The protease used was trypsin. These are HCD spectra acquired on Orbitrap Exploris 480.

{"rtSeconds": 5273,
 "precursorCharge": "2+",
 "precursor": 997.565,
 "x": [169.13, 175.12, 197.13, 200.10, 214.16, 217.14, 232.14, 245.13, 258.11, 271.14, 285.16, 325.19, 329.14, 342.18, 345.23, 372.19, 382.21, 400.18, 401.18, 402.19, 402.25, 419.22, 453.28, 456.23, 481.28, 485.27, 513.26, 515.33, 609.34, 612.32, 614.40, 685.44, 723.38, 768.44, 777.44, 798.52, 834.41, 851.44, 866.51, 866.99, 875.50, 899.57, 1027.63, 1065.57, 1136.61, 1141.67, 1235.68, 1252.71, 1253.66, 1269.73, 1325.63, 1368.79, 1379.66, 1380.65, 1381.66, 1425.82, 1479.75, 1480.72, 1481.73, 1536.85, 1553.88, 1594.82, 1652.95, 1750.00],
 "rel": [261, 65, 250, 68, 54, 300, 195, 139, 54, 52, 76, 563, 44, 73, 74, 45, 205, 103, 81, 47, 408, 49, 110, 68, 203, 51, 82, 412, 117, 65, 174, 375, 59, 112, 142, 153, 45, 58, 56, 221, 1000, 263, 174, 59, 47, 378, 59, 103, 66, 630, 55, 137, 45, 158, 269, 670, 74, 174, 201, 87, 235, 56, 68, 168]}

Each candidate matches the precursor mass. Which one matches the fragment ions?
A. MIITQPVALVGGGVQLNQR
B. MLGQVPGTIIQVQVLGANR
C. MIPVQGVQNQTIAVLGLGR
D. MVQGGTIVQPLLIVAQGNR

C = MIPVQGVQNQTIAVLGLGR. Compare the matched b and y ions: 5 for A, 5 for B, 21 for C and 1 for D.

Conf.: 99%
Ion assignments: 175.12 = y1 | 232.14 = y2 | 345.23 = y3 | 402.25 = y4 | 515.33 = y5 | 614.40 = y6 | 685.44 = y7 | 798.52 = y8 | 899.57 = y9 | 1027.63 = y10 | 1141.67 = y11 | 1269.73 = y12 | 1368.79 = y13 | 1425.82 = y14 | 1553.88 = y15 | 777.44 = y15²⁺ | 1652.95 = y16 | 1750.00 = y17 | 875.50 = y17²⁺ | 245.13 = b2 | 342.18 = b3 | 1252.71 = y12-NH3 | 1536.85 = y15-NH3 | 768.44 = y15-H2O²⁺ | 866.99 = y17-NH3²⁺ | 217.14 = a2 | 169.13 = int(PV-CO) | 197.13 = int(PV) | 285.16 = int(VQG) | 325.19 = int(PVQ) | 382.21 = int(PVQG) | 481.28 = int(PVQGV) | 609.34 = int(PVQGVQ)